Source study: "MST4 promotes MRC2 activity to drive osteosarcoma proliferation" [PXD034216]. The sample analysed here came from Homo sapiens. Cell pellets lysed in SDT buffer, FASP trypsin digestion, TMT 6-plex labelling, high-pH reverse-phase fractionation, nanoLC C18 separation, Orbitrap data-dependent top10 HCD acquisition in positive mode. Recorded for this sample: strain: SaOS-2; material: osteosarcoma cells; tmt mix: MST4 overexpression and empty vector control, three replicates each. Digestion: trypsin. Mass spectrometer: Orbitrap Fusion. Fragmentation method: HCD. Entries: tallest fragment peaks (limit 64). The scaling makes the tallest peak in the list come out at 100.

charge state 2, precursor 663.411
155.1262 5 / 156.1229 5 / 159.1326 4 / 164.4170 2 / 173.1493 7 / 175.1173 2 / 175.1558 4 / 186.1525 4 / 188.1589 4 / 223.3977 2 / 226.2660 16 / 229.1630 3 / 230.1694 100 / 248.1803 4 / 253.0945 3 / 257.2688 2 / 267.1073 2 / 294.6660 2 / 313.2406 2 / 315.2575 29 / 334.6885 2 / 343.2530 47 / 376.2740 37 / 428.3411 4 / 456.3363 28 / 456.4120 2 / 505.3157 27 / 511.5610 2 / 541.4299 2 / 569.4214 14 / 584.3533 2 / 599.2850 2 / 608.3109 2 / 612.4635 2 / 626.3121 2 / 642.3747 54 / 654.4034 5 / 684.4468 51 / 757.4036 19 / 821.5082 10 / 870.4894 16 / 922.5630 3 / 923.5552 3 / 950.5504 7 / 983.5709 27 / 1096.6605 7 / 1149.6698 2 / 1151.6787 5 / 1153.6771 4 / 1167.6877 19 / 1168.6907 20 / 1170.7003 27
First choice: [TMT6plex]-ILLDHEK[TMT6plex], 99%
PTMs: a TMT 6/10/11-plex tag on the N-terminus and a TMT 6/10/11-plex tag on K7
Explained intensity: 73%
Bond coverage: 6 of 6
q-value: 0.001
Source protein: Arginine--tRNA ligase, cytoplasmic (RARS1, P54136)
Protein positions: 564-570
Neutral mass: 1324.807 Da
Labelled peaks: 230.17 (tag ion), 253.09 (int DH), 267.11 (int HE), 315.26 (a1), 343.25 (b1), 376.27 (y1), 428.34 (a2), 456.34 (b2), 505.32 (y2), 541.43 (a3), 569.42 (b3), 642.37 (y3), 654.40 (parent-H2O^2), 684.45 (b4), 757.40 (y4), 821.51 (b5), 870.49 (y5), 950.55 (b6), 983.57 (y6)